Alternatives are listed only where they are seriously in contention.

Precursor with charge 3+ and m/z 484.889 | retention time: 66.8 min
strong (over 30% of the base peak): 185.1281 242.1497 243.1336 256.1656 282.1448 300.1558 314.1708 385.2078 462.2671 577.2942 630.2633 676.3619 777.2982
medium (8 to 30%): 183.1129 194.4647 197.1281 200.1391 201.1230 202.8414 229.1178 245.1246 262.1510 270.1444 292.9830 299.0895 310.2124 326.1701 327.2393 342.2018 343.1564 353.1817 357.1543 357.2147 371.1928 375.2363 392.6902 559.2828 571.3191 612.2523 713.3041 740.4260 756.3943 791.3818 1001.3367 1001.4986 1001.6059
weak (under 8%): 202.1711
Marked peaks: y2+ +SR 262.15 | y3+ +I 375.24 | y4+ +S 462.27 | y5+ +D 577.29 | y6+ +V 676.36 | b7+ 630.26 | b8+ +M[Oxidation] 777.30 | y2-NH3+ 245.12 | y5-H2O+ 559.28 | b7-H2O+ 612.25 | b8-CH4SO+ 713.30
Sequences that fit:
* FSHGGSGM[Oxidation]VDSISR	strong, 90%
Modifications: oxidation on M8 | Molecular formula: C59H93N19O22S | Calculated mass: 1451.6463 Da | Bond coverage: 6 of 13 | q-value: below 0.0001 | Protein match: Bacteriochlorophyll a protein (fmoA, Q46393) | Position in protein: 225-238 | Residues whose order the peaks leave open: F1-G7, S13-R14

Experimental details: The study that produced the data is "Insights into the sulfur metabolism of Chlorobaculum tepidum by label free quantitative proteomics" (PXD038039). Origin (species): Chlorobaculum tepidum TLS. Experimental condition: material: whole cell lysate; time: 20 hours post incubation. Peptides were generated by digestion with trypsin. Fragmentation method: HCD.